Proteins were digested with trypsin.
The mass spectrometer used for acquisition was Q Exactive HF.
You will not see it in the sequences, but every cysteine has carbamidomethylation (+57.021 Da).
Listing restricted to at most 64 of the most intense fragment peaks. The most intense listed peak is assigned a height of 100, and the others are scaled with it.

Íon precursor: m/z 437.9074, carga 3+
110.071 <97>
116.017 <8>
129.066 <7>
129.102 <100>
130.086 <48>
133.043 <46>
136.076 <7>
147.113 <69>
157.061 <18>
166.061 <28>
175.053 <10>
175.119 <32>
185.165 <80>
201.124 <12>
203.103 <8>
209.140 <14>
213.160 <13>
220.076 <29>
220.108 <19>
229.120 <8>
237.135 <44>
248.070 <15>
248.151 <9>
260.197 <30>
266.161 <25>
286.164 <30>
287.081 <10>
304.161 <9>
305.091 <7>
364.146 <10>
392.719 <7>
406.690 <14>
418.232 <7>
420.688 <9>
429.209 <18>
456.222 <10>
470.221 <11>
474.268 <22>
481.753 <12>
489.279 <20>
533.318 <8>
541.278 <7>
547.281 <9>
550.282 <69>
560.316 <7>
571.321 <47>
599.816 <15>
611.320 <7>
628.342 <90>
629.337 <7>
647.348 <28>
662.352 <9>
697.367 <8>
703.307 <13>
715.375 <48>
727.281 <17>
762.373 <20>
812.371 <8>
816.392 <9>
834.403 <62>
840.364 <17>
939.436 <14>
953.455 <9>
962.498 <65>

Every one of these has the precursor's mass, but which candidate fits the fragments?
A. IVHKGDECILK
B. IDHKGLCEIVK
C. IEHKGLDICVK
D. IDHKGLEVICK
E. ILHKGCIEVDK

Candidate A. Totals of matched b and y ions: 12 for A, 4 for B, 2 for C, 3 for D and 2 for E.

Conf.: 0.99
Matched peaks: {"H immonium": 110.071, "y1-H2O": 129.102, "y1-NH3": 130.086, "C(cam) immonium": 133.043, "y1": 147.113, "a2": 185.165, "int(VH-CO)": 209.140, "b2": 213.160, "int(VH)": 237.135, "y2": 260.197, "int(HK)": 266.161, "b8++": 470.221, "y8++": 481.753, "y4": 533.318, "y9-H2O++": 541.278, "y9++": 550.282, "y10++": 599.816, "y5": 662.352, "b7-NH3": 762.373, "y7-H2O": 816.392, "y7": 834.403, "b8": 939.436, "y8": 962.498}